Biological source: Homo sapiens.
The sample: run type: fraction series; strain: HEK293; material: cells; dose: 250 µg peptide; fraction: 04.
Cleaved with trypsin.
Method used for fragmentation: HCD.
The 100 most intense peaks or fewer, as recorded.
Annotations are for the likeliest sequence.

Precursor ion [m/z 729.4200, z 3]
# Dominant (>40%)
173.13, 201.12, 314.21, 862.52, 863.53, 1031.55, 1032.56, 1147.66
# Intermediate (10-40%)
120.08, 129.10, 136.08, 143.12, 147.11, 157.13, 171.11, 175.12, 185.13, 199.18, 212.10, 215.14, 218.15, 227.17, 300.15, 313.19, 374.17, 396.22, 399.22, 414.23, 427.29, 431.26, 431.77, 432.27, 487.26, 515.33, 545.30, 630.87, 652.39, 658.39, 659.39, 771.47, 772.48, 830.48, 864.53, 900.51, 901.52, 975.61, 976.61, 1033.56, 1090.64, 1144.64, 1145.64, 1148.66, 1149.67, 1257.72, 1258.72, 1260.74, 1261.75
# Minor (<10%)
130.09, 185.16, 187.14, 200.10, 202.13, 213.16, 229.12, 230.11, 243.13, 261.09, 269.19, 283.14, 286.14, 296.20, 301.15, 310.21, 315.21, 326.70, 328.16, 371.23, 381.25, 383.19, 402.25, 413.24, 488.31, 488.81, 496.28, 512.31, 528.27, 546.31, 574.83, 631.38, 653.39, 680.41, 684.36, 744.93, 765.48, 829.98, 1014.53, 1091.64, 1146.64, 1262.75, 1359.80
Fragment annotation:
| m/z | ion |
|---|---|
| 175.12 | y1 +R |
| 402.25 | y3 +NI |
| 515.33 | y4 +L |
| 652.39 | y5 +H |
| 326.70 | y5^2 |
| 765.48 | y6 +L |
| 862.52 | y7 +P |
| 431.77 | y7^2 |
| 975.61 | y8 +I |
| 488.31 | y8^2 |
| 1090.64 | y9 +D |
| 1147.66 | y10 +G |
| 1260.74 | y11 +L |
| 630.87 | y11^2 |
| 1359.80 | y12 +V |
| 680.41 | y12^2 |
| 744.93 | y13^2 +E |
| 829.98 | y15^2 +GL |
| 185.13 | b2 +LA |
| 313.19 | b3 +Q |
| 414.23 | b4 +T |
| 396.22 | b4-H2O |
| 157.13 | a2 |
| 283.14 | int. AQT-H2O |
| 286.14 | int. LGD |
| 300.15 | int. GLE |
| 301.15 | int. AQT |
| 383.19 | int. GDIP |
| 399.22 | int. GLEV |
| 413.24 | int. LGLE |
| 432.27 | y7^2 iso1 |
| 631.38 | y11^2 iso1 |
| 653.39 | y5 iso1 |
| 830.48 | y15^2 iso1 |
| 863.53 | y7 iso1 |
| 864.53 | y7 iso2 |
| 976.61 | y8 iso1 |
| 1091.64 | y9 iso1 |
| 1148.66 | y10 iso1 |
| 1149.67 | y10 iso2 |
| 1261.75 | y11 iso1 |
| 1262.75 | y11 iso2 |
ID: LAQTLGLEVLGDIPLHLNIR isolated at M+1, 90%
Chemical formula: C99H169N27O28
Theoretical neutral mass: 2184.2630 Da
Cleavages seen: 16 of 19
Protein match: Iron-sulfur cluster transfer protein NUBPL (NUBPL, Q8TB37)
Location: 262-281
Species: Homo sapiens
Precursor neutral mass: 2185.238 Da (M+1 peak)
Stretches of unproven order: L1-A2, G6-L7, N18-I19